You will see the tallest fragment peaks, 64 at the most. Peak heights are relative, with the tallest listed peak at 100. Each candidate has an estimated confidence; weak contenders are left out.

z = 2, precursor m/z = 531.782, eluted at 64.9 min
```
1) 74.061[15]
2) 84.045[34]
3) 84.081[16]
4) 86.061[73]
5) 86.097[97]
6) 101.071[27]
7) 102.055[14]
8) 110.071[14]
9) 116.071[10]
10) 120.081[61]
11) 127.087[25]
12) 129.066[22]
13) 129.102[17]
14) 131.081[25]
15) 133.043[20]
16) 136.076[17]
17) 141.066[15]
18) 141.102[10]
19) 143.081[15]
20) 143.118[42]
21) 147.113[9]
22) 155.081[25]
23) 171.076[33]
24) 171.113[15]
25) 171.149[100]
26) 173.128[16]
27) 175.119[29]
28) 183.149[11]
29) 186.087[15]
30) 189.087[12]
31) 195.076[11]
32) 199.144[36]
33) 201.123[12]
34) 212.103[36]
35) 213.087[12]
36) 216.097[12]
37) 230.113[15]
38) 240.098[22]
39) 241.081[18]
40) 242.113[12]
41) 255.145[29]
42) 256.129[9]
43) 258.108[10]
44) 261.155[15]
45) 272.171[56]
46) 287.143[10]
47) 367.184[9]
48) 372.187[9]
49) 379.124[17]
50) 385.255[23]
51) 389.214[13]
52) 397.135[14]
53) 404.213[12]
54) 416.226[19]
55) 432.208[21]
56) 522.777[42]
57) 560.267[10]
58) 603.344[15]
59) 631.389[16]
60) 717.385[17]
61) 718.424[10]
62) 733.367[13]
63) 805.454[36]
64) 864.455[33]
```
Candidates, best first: {"QESSVFIPR": "99%"}
Modified residues: none
Monoisotopic mass: 1061.5506 Da
Explained intensity: 36%
Protein match: C-X-C motif chemokine 13 (CXCL13, O43927)
Protein positions: 37-45
Protein's organism: Homo sapiens
Cleavage: one end was not made by the enzyme
Stretches of unproven order: Q1-E2, V5-F6
Ion assignments:
- y1, 175.119
- y2, 272.171
- y3, 385.255
- y5, 631.389
- y6, 718.424
- y7, 805.454
- b2, 258.108
- y2-NH3, 255.145
- b2-H2O, 240.098
- b2-NH3, 241.081
- a1, 101.071
- a2, 230.113
- precursor-H2O^2+, 522.777
- imm(E-H2O), 84.045
- imm(L/I), 86.097
- imm(E), 102.055
- imm(F), 120.081

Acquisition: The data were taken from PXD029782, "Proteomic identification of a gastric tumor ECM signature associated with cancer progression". Material from Homo sapiens was analysed. Conditions of this sample: material: normal distant gastric mucosa ECM (decellularized); clinical group: gastric adenocarcinoma patient. The peptides come from proteins digested with trypsin. Mass spectrometer: Q Exactive. Fragmentation method: HCD.